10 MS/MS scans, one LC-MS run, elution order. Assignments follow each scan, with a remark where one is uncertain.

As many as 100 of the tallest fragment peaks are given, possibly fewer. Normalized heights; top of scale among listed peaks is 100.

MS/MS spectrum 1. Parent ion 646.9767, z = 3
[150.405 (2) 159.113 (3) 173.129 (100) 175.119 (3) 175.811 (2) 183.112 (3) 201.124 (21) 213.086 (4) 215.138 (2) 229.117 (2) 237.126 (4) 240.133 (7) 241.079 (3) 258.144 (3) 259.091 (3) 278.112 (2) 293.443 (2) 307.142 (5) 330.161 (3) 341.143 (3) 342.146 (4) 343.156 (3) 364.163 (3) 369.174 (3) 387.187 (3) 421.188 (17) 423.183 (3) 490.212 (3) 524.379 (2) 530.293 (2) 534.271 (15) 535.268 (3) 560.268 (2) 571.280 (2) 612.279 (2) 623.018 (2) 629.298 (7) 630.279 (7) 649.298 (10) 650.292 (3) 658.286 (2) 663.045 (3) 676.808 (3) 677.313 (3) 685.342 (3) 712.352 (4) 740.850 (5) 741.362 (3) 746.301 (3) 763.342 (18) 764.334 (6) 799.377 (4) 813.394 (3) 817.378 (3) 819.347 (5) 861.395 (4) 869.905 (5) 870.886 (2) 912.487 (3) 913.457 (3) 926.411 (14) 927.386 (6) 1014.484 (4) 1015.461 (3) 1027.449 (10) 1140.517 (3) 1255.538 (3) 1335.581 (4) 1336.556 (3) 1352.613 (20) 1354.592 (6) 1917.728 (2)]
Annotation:
| m/z | ion |
|---|---|
| 307.142 | y2 |
| 364.163 | y3 |
| 421.188 | y4 |
| 534.271 | y5 |
| 649.298 | y6 |
| 763.342 | y7 |
| 926.411 | y8 |
| 1027.449 | y9 |
| 1140.517 | y10 |
| 1255.538 | y11 |
| 1352.613 | y12 |
| 676.808 | y12++ |
| 740.850 | y13++ |
| 869.905 | y15++ |
| 201.124 | b2 |
| 330.161 | b3 |
| 799.377 | b7 |
| 746.301 | y7-NH3 |
| 1335.581 | y12-NH3 |
| 861.395 | y15-NH3++ |
| 183.112 | b2-H2O |
| 173.129 | a2 |
| 213.086 | int(PD) |
| 215.138 | int(IT) |
| 229.117 | int(VE) |
| 240.133 | int(EK-H2O) |
| 241.079 | int(EE-H2O) |
| 258.144 | int(EK) |
| 259.091 | int(EE) |
| 278.112 | int(YN) |
| 369.174 | int(EEK-H2O) |
| 387.187 | int(EEK) |
| 677.313 | y12++ isotope |
Sequences that fit:
1. TVEEKPDITYNDIGGC(+57.02)K 0.99
Modifications: carbamidomethylation on C16 | Bond coverage: 14 of 16 | Stretches of unproven order: T1-V2, C16-K17

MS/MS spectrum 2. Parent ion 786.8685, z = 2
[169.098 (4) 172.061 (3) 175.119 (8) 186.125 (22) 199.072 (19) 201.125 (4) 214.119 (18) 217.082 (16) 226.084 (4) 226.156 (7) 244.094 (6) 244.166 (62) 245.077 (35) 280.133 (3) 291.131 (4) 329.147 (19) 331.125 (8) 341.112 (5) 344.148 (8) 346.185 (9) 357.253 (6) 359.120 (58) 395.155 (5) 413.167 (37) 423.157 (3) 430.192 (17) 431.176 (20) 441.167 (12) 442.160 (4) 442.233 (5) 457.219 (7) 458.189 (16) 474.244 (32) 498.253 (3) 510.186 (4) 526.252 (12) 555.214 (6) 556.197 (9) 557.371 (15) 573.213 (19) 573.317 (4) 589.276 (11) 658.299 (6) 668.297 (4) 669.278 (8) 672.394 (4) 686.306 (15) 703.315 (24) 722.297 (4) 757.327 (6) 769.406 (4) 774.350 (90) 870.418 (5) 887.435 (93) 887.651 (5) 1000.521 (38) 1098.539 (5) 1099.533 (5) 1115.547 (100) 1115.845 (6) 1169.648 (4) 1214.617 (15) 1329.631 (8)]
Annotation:
| m/z | ion |
|---|---|
| 175.119 | y1 |
| 346.185 | y3 |
| 474.244 | y4 |
| 589.276 | y5 |
| 703.315 | y6 |
| 774.350 | y7 |
| 887.435 | y8 |
| 1000.521 | y9 |
| 1115.547 | y10 |
| 1214.617 | y11 |
| 1329.631 | y12 |
| 244.094 | b2 |
| 359.120 | b3 |
| 458.189 | b4 |
| 573.213 | b5 |
| 686.306 | b6 |
| 870.418 | b8 |
| 457.219 | y4-NH3 |
| 757.327 | y7-NH3 |
| 226.084 | b2-H2O |
| 341.112 | b3-H2O |
| 441.167 | b4-NH3 |
| 556.197 | b5-NH3 |
| 668.297 | b6-H2O |
| 669.278 | b6-NH3 |
| 331.125 | a3 |
| 430.192 | a4 |
| 217.082 | int(EN(+0.98)-CO) |
| 245.077 | int(EN(+0.98)) |
| 344.148 | int(EN(+0.98)V) |
Sequences that fit:
1. NEN(+0.98)VDIIANDQGNR 0.85
2. N(+0.98)ENVDIIANDQGNR 0.15
Positional isomers that this scan does not fully resolve.
Modifications: deamidation on N3 | Bond coverage: 11 of 13 | Stretches of unproven order: N1-E2, G12-N13

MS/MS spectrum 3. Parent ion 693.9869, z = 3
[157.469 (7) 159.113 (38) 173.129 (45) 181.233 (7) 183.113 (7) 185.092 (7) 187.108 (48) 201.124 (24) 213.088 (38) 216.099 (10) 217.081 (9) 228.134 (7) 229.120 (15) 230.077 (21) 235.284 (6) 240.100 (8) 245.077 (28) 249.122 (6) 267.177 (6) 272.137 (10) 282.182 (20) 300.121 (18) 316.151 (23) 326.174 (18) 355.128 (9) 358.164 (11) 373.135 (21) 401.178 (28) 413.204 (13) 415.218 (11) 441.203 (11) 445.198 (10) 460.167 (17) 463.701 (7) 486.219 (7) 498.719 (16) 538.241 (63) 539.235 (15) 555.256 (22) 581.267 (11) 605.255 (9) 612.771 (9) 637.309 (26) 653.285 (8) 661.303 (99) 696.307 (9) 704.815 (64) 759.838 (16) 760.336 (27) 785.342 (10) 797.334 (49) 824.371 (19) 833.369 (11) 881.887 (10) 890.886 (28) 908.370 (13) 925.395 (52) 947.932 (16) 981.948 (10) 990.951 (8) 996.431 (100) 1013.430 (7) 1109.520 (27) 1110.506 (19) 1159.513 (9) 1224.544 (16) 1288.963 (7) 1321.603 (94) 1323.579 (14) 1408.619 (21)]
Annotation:
| m/z | ion |
|---|---|
| 272.137 | y2 |
| 401.178 | y3 |
| 538.241 | y4 |
| 637.309 | y5 |
| 797.334 | y6 |
| 925.395 | y7 |
| 996.431 | y8 |
| 498.719 | y8++ |
| 1109.520 | y9 |
| 555.256 | y9++ |
| 1224.544 | y10 |
| 612.771 | y10++ |
| 1321.603 | y11 |
| 661.303 | y11++ |
| 1408.619 | y12 |
| 704.815 | y12++ |
| 833.369 | y14++ |
| 890.886 | y15++ |
| 990.951 | y17++ |
| 187.108 | b2 |
| 415.218 | b4 |
| 908.370 | y7-NH3 |
| 696.307 | y12-NH3++ |
| 759.838 | y13-H2O++ |
| 760.336 | y13-NH3++ |
| 824.371 | y14-H2O++ |
| 881.887 | y15-H2O++ |
| 981.948 | y17-H2O++ |
| 282.182 | b3-H2O |
| 159.113 | a2 |
| 173.129 | int(SI-CO) |
| 183.113 | int(SI-H2O) |
| 185.092 | int(SP) |
| 201.124 | int(SI) |
| 213.088 | int(PD) |
| 216.099 | int(QS) |
| 217.081 | int(DE-CO) |
| 229.120 | int(ID) |
| 245.077 | int(DE) |
| 300.121 | int(SPD) |
| 316.151 | int(SID) |
| 355.128 | int(DEQ-H2O) |
| 358.164 | int(IDE) |
| 373.135 | int(DEQ) |
| 413.204 | int(SPDI) |
| 460.167 | int(DEQS) |
| 486.219 | int(IDEQ) |
Sequences that fit:
1. VSIDEQSPDIAQC(+57.02)VHEN(-17.03)R 0.75
2. none of these 0.25

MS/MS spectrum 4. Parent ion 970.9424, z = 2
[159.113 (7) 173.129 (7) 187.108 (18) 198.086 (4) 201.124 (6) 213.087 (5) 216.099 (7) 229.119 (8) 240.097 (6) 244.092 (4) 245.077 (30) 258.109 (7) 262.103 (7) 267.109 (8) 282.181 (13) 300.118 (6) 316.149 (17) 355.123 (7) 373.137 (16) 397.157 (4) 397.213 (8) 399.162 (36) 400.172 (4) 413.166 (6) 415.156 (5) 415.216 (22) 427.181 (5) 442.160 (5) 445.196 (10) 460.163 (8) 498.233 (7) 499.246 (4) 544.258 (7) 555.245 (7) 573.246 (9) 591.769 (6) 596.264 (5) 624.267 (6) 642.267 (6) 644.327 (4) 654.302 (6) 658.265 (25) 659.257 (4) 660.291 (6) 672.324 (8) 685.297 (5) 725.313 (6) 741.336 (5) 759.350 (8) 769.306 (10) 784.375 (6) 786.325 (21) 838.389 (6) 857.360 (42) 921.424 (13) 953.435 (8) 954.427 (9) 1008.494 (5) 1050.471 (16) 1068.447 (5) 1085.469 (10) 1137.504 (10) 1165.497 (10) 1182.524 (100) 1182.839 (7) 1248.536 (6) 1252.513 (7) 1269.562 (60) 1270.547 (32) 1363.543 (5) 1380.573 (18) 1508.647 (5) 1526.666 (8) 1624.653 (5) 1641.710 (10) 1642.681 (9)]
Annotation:
| m/z | ion |
|---|---|
| 262.103 | y2 |
| 399.162 | y3 |
| 498.233 | y4 |
| 658.265 | y5 |
| 786.325 | y6 |
| 857.360 | y7 |
| 1085.469 | y9 |
| 1182.524 | y10 |
| 591.769 | y10++ |
| 1269.562 | y11 |
| 1526.666 | y13 |
| 1641.710 | y14 |
| 187.108 | b2 |
| 415.216 | b4 |
| 544.258 | b5 |
| 672.324 | b6 |
| 759.350 | b7 |
| 244.092 | y2-H2O |
| 245.077 | y2-NH3 |
| 769.306 | y6-NH3 |
| 1068.447 | y9-NH3 |
| 1165.497 | y10-NH3 |
| 1252.513 | y11-NH3 |
| 1380.573 | y12-NH3 |
| 1508.647 | y13-H2O |
| 1624.653 | y14-NH3 |
| 282.181 | b3-H2O |
| 397.213 | b4-H2O |
| 654.302 | b6-H2O |
| 741.336 | b7-H2O |
| 838.389 | b8-H2O |
| 953.435 | b9-H2O |
| 159.113 | a2 |
| 644.327 | a6 |
| 173.129 | int(SI-CO) |
| 198.086 | int(QS-H2O) |
| 201.124 | int(SI) |
| 213.087 | int(PD) |
| 216.099 | int(QS) |
| 229.119 | int(ID) |
| 240.097 | int(EQ-H2O) |
| 258.109 | int(EQ) |
| 267.109 | int(HE) |
| 300.118 | int(SPD) |
| 316.149 | int(SID) |
| 373.137 | int(DEQ) |
| 445.196 | int(SIDE) |
| 685.297 | int(PDIAQC(+57.02)) |
Sequences that fit:
1. VSIDEQSPDIAQC(+57.02)VHEN 0.99
Modifications: carbamidomethylation on C13 | Bond coverage: 13 of 16 | Stretches of unproven order: V1-S2, D9-I10, E16-N17

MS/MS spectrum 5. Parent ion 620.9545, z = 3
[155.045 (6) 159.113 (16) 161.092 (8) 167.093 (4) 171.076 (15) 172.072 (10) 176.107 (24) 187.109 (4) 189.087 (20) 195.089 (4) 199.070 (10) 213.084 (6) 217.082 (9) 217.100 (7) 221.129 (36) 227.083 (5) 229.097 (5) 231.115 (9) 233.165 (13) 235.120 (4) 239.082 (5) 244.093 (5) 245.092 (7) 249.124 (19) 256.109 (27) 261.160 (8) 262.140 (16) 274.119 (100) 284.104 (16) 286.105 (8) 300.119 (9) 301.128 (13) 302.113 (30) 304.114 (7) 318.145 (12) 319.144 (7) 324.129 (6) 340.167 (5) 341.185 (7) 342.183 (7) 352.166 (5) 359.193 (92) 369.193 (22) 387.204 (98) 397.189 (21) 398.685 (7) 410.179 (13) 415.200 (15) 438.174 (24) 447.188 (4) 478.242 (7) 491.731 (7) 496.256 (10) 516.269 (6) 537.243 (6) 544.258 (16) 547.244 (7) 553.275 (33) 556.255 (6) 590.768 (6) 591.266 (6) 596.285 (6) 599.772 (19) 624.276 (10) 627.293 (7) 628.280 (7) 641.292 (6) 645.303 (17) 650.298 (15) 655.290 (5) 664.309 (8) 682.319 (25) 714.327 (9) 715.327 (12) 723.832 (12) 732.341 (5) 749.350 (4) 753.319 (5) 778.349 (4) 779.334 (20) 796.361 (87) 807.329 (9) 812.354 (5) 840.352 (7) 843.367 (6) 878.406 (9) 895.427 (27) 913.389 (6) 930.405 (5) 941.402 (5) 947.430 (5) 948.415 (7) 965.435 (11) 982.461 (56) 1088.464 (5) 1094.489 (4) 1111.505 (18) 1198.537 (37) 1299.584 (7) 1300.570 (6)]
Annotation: none
Sequences that fit: no reliable match

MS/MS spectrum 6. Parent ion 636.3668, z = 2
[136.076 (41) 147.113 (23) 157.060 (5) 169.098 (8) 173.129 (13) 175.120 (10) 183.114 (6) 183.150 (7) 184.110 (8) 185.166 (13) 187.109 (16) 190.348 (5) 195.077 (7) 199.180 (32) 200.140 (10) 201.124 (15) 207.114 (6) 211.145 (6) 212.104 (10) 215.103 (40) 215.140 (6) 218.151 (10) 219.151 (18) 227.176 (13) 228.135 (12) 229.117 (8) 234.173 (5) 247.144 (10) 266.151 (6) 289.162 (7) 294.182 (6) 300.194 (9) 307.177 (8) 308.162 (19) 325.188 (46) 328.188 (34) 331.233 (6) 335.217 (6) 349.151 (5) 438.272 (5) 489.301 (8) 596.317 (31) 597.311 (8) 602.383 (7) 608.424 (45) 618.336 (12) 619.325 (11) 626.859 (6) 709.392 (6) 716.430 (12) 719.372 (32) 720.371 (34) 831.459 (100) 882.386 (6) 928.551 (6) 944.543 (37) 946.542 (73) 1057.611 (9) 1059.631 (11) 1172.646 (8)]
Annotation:
| m/z | ion |
|---|---|
| 147.113 | y1 |
| 218.151 | y2 |
| 331.233 | y3 |
| 489.301 | y5 |
| 602.383 | y6 |
| 716.430 | y7 |
| 831.459 | y8 |
| 944.543 | y9 |
| 1057.611 | y10 |
| 1172.646 | y11 |
| 215.103 | b2 |
| 328.188 | b3 |
| 200.140 | y2-H2O |
| 201.124 | y2-NH3 |
| 187.109 | a2 |
| 300.194 | a3 |
Sequences that fit:
1. VDLIN(+0.98)NLGTIAK 0.95
2. VDLINN(+0.98)LGTIAK 0.05
Positional isomers that this scan does not fully resolve.
Modifications: deamidation on N5 | Bond coverage: 10 of 11 | Stretches of unproven order: G8-T9

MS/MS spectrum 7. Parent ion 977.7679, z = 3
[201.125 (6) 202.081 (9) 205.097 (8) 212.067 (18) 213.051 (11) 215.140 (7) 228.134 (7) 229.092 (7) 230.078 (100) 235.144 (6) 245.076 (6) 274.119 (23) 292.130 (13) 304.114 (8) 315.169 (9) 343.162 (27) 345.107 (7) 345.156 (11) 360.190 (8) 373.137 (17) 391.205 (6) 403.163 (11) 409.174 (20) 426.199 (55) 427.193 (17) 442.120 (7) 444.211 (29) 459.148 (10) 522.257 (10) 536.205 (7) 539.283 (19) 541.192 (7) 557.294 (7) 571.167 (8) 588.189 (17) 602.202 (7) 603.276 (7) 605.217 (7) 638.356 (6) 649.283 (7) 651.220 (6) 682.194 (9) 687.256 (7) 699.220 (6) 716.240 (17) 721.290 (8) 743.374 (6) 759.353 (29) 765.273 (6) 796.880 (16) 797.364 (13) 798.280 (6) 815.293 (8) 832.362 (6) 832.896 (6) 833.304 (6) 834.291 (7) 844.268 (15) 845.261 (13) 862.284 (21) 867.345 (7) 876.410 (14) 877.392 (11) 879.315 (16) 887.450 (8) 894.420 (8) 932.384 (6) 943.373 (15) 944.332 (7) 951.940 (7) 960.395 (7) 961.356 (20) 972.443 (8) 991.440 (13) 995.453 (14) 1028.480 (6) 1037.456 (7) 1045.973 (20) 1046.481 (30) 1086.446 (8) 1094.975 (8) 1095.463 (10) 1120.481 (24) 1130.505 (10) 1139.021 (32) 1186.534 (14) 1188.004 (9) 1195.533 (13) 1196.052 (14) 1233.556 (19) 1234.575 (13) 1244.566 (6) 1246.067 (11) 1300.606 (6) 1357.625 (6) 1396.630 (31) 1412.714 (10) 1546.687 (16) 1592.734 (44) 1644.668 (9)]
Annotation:
| m/z | ion |
|---|---|
| 1644.668 | y14 |
| 1188.004 | y20++ |
| 230.078 | b2 |
| 343.162 | b3 |
| 444.211 | b4 |
| 557.294 | b5 |
| 743.374 | b6 |
| 1046.481 | b9 |
| 759.353 | y7-H3PO4 |
| 887.450 | y8-H3PO4 |
| 1546.687 | y14-H3PO4 |
| 894.420 | y16-H3PO4++ |
| 951.940 | y17-H3PO4++ |
| 995.453 | y18-H3PO4++ |
| 1045.973 | y19-H3PO4++ |
| 1086.446 | y19-NH3++ |
| 1139.021 | y20-H3PO4++ |
| 212.067 | b2-H2O |
| 213.051 | b2-NH3 |
| 426.199 | b4-H2O |
| 539.283 | b5-H2O |
| 1028.480 | b9-H2O |
| 202.081 | a2 |
| 315.169 | a3 |
| 304.114 | int(TSD) |
Sequences that fit:
1. DNLTLWTSDLQGDQTEEKS(+79.97)KDEGLE 0.85
2. none of these 0.15
Modifications: phosphorylation on S19 | Bond coverage: 7 of 24 | Stretches of unproven order: D1-N2, T7-D9, L10-Q11, G12-E25

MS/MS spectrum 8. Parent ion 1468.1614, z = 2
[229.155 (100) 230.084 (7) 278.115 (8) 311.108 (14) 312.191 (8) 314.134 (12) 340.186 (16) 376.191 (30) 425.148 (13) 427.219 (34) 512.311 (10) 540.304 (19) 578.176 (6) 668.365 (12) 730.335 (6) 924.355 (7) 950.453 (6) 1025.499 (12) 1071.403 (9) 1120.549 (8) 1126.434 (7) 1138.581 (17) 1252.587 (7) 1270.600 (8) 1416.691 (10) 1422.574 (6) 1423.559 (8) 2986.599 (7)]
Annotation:
| m/z | ion |
|---|---|
| 229.155 | y2 |
| 376.191 | y3 |
| 314.134 | b3 |
| 427.219 | b4 |
| 540.304 | b5 |
| 668.365 | b7 |
| 1025.499 | b11 |
| 1138.581 | b12 |
| 1416.691 | b14 |
| 312.191 | y3-CH4SO |
| 950.453 | b10-H2O |
| 1120.549 | b12-H2O |
| 1252.587 | b13-NH3 |
| 512.311 | a5 |
| 278.115 | int(NY) |
| 311.108 | int(YM(+15.99)) |
| 340.186 | int(PEL) |
| 425.148 | int(NYM(+15.99)) |
Sequences that fit:
1. SPELIGAGDQGIMFGYATDETENYM(+15.99)PL 0.90
Modifications: oxidation on M25 | Bond coverage: 9 of 26 | Stretches of unproven order: S1-E3, G6-A7, G8-G11, M13-F14, G15-Y24, P26-L27

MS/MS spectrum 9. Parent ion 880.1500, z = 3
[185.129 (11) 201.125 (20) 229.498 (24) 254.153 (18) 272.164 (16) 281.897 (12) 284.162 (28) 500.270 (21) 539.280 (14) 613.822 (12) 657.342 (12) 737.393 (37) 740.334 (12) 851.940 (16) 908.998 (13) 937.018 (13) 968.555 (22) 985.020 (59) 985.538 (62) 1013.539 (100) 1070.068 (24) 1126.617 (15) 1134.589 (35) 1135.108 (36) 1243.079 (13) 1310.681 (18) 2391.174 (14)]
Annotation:
| m/z | ion |
|---|---|
| 968.555 | y8 |
| 737.393 | y12++ |
| 985.020 | y17++ |
| 1013.539 | y18++ |
| 1070.068 | y19++ |
| 1134.589 | y20++ |
| 185.129 | b2 |
| 272.164 | b3 |
| 500.270 | b5 |
| 254.153 | b3-H2O |
Sequences that fit:
1. ALSVELGPGILDNIYDGIQRPLER 0.90
Modifications: none | Bond coverage: 8 of 23 | Stretches of unproven order: A1-L2, P8-D12, N13-D16, G17-R24

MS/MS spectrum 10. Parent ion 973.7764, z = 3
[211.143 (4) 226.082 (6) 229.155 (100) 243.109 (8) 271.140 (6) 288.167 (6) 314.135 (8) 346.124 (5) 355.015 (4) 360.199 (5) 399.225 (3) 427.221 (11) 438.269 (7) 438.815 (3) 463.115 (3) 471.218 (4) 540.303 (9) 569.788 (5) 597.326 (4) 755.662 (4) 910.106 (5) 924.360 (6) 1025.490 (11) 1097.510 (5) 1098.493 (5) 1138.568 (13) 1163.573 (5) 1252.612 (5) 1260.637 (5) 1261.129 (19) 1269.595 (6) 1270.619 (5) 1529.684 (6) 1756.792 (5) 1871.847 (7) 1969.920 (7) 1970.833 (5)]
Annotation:
| m/z | ion |
|---|---|
| 229.155 | y2 |
| 360.199 | y3 |
| 314.135 | b3 |
| 427.221 | b4 |
| 540.303 | b5 |
| 597.326 | b6 |
| 1025.490 | b11 |
| 1138.568 | b12 |
| 211.143 | y2-H2O |
| 399.225 | a4 |
| 346.124 | int(TDE) |
Sequences that fit:
1. SPELIGAGDQGIMFGYATDETENYMPL 0.90
Modifications: none | Bond coverage: 8 of 26 | Stretches of unproven order: S1-E3, A7-G11, M13-Y24, P26-L27

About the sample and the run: Conditions of this sample: organism: Plasmodium falciparum; strain: NF54; extract: streptavidin pull-down of biotinylated proteins; method: nanoLC-MS/MS Orbitrap Exploris 480 DDA positive mode. The protease used was trypsin. Method used for fragmentation: HCD.